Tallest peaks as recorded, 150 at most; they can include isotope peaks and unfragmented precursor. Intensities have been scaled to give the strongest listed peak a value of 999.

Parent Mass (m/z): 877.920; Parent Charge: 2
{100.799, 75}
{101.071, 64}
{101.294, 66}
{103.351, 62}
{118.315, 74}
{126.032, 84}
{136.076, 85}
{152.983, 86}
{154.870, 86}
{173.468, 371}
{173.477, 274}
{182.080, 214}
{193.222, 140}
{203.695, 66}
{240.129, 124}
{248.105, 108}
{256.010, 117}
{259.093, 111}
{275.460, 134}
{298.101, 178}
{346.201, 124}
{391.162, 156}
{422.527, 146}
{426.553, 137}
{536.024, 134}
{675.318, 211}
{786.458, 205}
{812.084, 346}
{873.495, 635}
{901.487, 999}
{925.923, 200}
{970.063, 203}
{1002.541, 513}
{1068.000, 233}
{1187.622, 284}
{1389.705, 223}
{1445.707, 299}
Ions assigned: 182.080 [y1 +Y]; 391.162 [b3 +DFQ]; 675.318 [b6 +GAR]; 901.487 [b8 +II]; 1002.541 [b9 +T]; 1187.622 [b11 +GQ]; 1445.707 [b13 +EE]; 873.495 [a8]; 101.071 [Imm-Q]; 136.076 [Imm-Y]
Candidate: DFQGARIITGQEEGAY
Assignment confidence: 90%
Formula: C76H115N21O27 | Explained intensity: 46% | Observed mass: 1753.825 Da | Order taken from the database: D1-Q3, G4-R6, G10-Q11, G14-A15

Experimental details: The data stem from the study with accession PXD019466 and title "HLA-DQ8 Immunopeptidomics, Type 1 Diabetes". The material is from Homo sapiens. Recorded for this sample: material: B lymphoblastoid cells (EBV-transformed), HLA-DQ8 immunopurified peptides; extract: anti-HLA-DQ immunoaffinity, acid elution. Protease treatment was omitted before the peptides were measured. Mass spectrometer: Orbitrap Fusion.